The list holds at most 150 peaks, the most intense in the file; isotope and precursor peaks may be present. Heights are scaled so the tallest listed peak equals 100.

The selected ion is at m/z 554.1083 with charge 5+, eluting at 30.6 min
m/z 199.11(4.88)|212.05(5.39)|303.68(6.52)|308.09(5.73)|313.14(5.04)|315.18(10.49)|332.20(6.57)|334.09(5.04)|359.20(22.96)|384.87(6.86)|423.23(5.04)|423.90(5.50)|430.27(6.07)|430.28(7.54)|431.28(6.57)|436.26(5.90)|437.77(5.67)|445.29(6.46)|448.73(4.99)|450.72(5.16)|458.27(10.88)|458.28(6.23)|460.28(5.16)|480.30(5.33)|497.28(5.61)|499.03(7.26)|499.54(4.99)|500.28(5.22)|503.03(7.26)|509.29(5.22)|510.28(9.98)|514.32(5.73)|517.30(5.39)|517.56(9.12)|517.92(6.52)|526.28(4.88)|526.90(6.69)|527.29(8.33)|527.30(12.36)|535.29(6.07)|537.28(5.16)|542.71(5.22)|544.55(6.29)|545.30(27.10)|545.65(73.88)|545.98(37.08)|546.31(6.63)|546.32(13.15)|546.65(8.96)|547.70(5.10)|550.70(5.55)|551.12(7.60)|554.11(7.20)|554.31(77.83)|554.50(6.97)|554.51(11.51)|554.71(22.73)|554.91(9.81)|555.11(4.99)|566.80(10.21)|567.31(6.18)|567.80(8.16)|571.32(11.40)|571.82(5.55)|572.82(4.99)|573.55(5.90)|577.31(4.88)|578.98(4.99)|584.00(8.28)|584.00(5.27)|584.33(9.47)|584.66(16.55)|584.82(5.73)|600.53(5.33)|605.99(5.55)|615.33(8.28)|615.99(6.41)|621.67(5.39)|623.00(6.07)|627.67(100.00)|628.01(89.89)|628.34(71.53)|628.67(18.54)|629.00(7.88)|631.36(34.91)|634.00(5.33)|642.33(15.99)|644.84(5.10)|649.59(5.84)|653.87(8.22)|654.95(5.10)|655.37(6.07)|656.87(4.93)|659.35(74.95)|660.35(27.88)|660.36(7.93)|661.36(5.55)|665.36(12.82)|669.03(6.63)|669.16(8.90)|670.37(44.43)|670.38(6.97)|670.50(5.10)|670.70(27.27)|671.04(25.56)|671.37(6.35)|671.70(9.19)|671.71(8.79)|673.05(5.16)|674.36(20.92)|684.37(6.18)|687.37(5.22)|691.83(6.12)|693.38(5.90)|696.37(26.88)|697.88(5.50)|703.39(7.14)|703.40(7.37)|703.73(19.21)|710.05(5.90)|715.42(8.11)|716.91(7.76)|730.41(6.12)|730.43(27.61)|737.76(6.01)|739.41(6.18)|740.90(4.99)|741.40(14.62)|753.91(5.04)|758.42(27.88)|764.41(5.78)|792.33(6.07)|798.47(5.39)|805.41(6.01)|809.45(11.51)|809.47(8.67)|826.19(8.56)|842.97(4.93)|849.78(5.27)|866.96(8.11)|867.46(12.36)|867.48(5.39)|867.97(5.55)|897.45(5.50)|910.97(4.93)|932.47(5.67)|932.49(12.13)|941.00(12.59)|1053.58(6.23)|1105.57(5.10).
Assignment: RTTVSNVKMDILSYMRRQAALSAR-[Amidated]
Assignment confidence: 0.99
Molecular formula: C116H204N40O34S2; Calculated mass: 2765.4905 Da; Precursor mass error: +5.3 ppm; Intensity explained: 58%; Bond coverage: 13 of 23; Species: Mus musculus
Peak identities: 315.18: y3-NH3, 332.20: y3, 359.20: b3, 436.26: y8²⁺, 445.29: y4, 458.27: b4, 500.28: b9-H2O²⁺, 509.29: b9²⁺, 514.32: y9²⁺, 527.30: b5-H2O, 545.30: b5, 545.65: y14³⁺, 545.98: y14³⁺ isotope, 546.31: b5 isotope, 546.32: y14³⁺ 2nd isotope, 546.65: y14³⁺ 3rd isotope, 550.70: p-NH3⁵⁺, 554.11: p⁵⁺, 566.80: b10²⁺, 571.32: y10-NH3²⁺, 584.00: y15³⁺, 584.33: y15³⁺ isotope, 584.66: y15³⁺ 2nd isotope, 627.67: y16³⁺, 628.01: y16³⁺ isotope, 628.34: y16³⁺ 2nd isotope, 628.67: y16³⁺ 3rd isotope, 631.36: a6, 642.33: b6-NH3, 659.35: b6, 660.35: b6 isotope, 670.37: y17³⁺, 670.70: y17³⁺ isotope, 671.04: y17³⁺ 2nd isotope, 671.37: y17³⁺ 3rd isotope, 696.37: y12-NH3²⁺, 703.39: y18³⁺, 715.42: y7, 730.43: a7, 741.40: y19³⁺, 758.42: b7, 809.45: y14-NH3²⁺, 866.96: y15-NH3²⁺, 867.46: y15-NH3²⁺ isotope, 867.97: y15-NH3²⁺ 2nd isotope, 932.49: y16-NH3²⁺, 941.00: y16²⁺

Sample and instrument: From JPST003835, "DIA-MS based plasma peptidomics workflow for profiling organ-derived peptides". The material is from Mus musculus. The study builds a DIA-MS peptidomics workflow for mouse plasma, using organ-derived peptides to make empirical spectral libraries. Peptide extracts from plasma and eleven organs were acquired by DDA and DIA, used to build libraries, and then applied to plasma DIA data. Enzyme: none (no digestion step). Run on timsTOF HT.